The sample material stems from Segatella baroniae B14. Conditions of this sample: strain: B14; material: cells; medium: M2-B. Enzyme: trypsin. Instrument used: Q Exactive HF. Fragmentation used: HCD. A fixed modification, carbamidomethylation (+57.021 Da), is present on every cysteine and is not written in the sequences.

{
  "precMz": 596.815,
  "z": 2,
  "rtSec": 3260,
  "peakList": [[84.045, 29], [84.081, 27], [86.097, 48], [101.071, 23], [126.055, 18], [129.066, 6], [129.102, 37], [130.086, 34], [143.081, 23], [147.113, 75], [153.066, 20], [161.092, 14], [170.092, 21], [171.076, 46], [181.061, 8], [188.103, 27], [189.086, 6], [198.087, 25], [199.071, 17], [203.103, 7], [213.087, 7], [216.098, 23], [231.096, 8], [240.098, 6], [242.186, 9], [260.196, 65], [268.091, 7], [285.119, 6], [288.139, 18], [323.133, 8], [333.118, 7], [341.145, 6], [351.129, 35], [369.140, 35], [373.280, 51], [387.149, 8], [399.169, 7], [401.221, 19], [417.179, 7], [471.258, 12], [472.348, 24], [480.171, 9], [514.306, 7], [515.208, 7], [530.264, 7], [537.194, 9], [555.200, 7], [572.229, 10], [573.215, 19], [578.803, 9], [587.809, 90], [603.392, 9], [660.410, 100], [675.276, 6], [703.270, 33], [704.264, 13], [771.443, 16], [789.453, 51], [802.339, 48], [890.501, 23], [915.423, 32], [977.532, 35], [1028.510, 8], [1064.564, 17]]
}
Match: QSSTEGMVLLK
Match confidence: near certain, 99%
Modified residues: none | Formula: C50H89N13O18S | Theoretical neutral mass: 1191.6169 Da | Bond coverage: 10 of 10 | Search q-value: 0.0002 | From protein: Exo-1,4-beta glucosidase (PBR_0352, D8DY03) | Position in protein: 357-367 | Taxon: Segatella baroniae | Measured neutral mass: 1191.615 Da
Peak assignments: 660.410 y6; 587.809 prec-H2O++; 147.113 y1; 260.196 y2; 789.453 y7; 373.280 y3; 802.339 b8-H2O; 86.097 immonium L/I; 171.076 ST-H2O internal; 129.102 y1-H2O; 977.532 y9; 130.086 y1-NH3; 703.270 b7-H2O; 915.423 b9-H2O; 84.045 immonium E-H2O; 84.081 immonium K-NH3; 188.103 a2; 198.087 b2-H2O; 472.348 y4; 216.098 b2; 101.071 a1; 890.501 y8; 401.221 GMVL internal; 573.215 b6-NH3; 288.139 GMV internal; 199.071 b2-NH3; 1064.564 y10; 771.443 y7-H2O; 161.092 ST-CO internal; 572.229 b6-H2O; 603.392 y5; 242.186 y2-H2O; 231.096 TE internal; 387.149 b4-NH3; 1028.510 b10-H2O; 213.087 TE-H2O internal; 203.103 TE-CO internal; 417.179 EGMV internal; 515.208 b5-H2O; 285.119 b3-H2O; 189.086 ST internal